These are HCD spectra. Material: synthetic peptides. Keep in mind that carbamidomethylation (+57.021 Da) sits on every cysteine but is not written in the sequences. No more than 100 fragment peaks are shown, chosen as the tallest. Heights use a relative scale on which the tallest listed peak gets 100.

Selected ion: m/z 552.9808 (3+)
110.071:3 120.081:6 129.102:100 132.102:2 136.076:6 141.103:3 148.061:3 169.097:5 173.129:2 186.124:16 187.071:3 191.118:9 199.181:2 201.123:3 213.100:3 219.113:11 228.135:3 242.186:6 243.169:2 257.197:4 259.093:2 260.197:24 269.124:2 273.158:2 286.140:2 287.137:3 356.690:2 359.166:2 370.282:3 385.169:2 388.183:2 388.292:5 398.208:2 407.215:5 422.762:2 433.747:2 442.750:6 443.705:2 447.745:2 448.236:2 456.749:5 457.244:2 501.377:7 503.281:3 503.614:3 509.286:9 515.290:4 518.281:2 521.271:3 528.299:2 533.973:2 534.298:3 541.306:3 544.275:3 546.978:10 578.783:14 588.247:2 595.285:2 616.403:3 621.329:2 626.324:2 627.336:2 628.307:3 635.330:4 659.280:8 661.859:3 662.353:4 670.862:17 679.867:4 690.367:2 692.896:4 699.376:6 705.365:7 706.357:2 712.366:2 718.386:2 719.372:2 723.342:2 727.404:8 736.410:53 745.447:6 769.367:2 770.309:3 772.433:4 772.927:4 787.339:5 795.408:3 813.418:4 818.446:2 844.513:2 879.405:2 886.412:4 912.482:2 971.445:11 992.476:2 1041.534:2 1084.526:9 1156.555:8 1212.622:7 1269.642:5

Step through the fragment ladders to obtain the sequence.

From precursor m/z 552.9808 and charge 3+, the neutral mass comes to 1655.921 Da.

y ions, from the C-terminus, starting at water plus a proton (19.018):
y1 132.102: +113.084 = L/I
y2 260.197: +128.095 = K
y3 388.292: +128.095 = K
y4 501.377: +113.085 = L/I
y5 616.403: +115.026 = D
y6 745.447: +129.044 = E
y7 844.513: +99.066 = V
The whole peptide (MH+) lies 812.41 above the last y ion, matching unidentified residues

b ions read from the N-terminal end; the starting point is a proton (1.007):
b2 186.124: +185.117 = perhaps G + K (order unknown)
b3 273.158: +87.034 = S
b4 388.183: +115.025 = D
b? 712.366: +324.183 = unidentified residues
b? 813.418: +101.052 = T
b? 912.482: +99.064 = V
b? 1041.534: +129.052 = E
b? 1156.555: +115.021 = D
b? 1269.642: +113.087 = L/I
Step from the last b ion to MH+ less water: 369.28 = unidentified residues

Putting the steps together: [185.117 Da]SD[324.183 Da]TVEDLKKL. This is not a full sequence. L is written for L/I.

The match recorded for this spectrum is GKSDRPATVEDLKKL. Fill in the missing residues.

185.117 Da is GK, whose residues add up to 185.116.
324.183 Da is RPA, whose residues add up to 324.191.
The whole peptide comes to 1655.921 Da, against 1655.921 measured.

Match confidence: 99%
What each peak is: y1 132.102 | y2 260.197 | y3 388.292 | y4 501.377 | y5 616.403 | y6 745.447 | y7 844.513 | y7++ 422.762 | y12++ 692.896 | y13++ 736.410 | y14+++ 533.973 | b2 186.124 | b3 273.158 | b4 388.183 | b7 712.366 | b7++ 356.690 | b8 813.418 | b8++ 407.215 | b9 912.482 | b9++ 456.749 | b10 1041.534 | b10++ 521.271 | b11 1156.555 | b11++ 578.783 | b12 1269.642 | b12++ 635.330 | b13++ 699.376 | y2-H2O 242.186 | y2-NH3 243.169 | y3-H2O 370.282 | y13-H2O++ 727.404 | b2-NH3 169.097 | b8-H2O 795.408 | b8-H2O++ 398.208 | b9-H2O++ 447.745 | b9-NH3++ 448.236 | b12-H2O++ 626.324 | b13-H2O++ 690.367 | prec-H2O+++ 546.978 | internal TV-CO 173.129 | internal TV 201.123 | internal KK 257.197 | internal SDR 359.166